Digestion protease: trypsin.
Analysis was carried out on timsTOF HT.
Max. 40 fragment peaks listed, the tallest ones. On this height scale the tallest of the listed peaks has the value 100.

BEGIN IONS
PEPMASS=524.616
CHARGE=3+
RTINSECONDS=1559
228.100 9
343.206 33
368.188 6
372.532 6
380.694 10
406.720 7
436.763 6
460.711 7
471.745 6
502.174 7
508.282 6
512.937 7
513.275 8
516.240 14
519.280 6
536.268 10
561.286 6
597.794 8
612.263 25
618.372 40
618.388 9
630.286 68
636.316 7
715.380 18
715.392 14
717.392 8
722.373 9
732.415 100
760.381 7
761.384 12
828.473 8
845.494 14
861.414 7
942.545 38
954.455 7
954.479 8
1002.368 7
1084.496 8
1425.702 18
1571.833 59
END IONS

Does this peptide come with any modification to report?
No modifications to list.

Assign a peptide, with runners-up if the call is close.
KDGTNNPLNFKPAR
Confidence: very strong, 99%

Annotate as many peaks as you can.
- y6, 732.415
- b6, 630.286
- precursor, 1571.833
- y5, 618.372
- y8, 942.545
- y3, 343.206
- b6-H2O, 612.263
- y13-H2O, 1425.702
- b5, 516.240
- y7, 845.494
- y6-NH3, 715.392
- y13^2+, 722.373
- b10-NH3, 1084.496
- y7-NH3, 828.473
- b9, 954.455

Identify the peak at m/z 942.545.
The ion y8 gives the peak at m/z 942.545; it corresponds to the last 8 residues (PLNFKPAR), charge 1+.

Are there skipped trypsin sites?
No cut occurred after K1, so the count is 1.

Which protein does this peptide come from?
GEVED domain-containing protein (D1632_14025, A0A3M7L9K3), residues 462 to 475 (shared; other genes: 3).